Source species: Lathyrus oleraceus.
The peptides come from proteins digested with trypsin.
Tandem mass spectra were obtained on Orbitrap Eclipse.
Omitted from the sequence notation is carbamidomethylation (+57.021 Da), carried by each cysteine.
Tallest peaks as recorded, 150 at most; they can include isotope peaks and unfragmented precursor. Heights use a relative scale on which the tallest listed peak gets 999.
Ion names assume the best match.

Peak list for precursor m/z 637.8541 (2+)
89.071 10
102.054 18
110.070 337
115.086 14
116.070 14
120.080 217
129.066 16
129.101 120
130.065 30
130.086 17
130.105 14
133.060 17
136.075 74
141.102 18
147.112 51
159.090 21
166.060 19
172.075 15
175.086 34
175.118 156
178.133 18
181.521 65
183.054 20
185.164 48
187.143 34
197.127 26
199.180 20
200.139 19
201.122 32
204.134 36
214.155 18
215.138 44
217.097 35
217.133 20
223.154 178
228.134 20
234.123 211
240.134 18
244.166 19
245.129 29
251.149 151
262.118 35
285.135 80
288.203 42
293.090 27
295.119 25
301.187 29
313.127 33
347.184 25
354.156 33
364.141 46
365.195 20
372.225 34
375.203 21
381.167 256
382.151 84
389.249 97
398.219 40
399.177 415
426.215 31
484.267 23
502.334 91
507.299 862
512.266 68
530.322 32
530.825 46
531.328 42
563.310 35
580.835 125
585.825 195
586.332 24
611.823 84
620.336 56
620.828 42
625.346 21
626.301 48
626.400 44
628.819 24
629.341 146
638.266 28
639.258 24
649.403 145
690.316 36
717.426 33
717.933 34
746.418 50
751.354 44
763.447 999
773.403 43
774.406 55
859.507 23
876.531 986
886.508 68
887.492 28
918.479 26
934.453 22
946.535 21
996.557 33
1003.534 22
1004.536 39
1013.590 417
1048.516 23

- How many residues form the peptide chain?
  It has 10 residues.

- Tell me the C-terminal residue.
  Arginine [R].

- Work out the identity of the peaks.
  763.447 -> y6, 876.531 -> y7, 507.299 -> y8^2, 1013.590 -> y8, 399.177 -> b3, 110.070 -> imm H, 381.167 -> b3-18, 120.080 -> imm F, 234.123 -> a2, 223.154 -> HI-28 internal, 175.118 -> y1, 251.149 -> HI internal, 629.341 -> p-17^2, 649.403 -> y5, 580.835 -> y9^2, 389.249 -> y3, 502.334 -> y4, 382.151 -> b3-17, 285.135 -> FH internal, 512.266 -> b4, 746.418 -> y6-17, 626.301 -> b5, 215.138 -> IT internal, 288.203 -> y2, 398.219 -> FHI internal, 262.118 -> b2, 187.143 -> IT-28 internal, 372.225 -> y3-17, 996.557 -> y8-17, 197.127 -> IT-18 internal, 859.507 -> y7-17, 484.267 -> a4, 375.203 -> INF internal, 365.195 -> HIN internal, 228.134 -> IN internal, 200.139 -> IN-28 internal

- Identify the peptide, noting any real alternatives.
  1. NFHINFITLR (almost certain)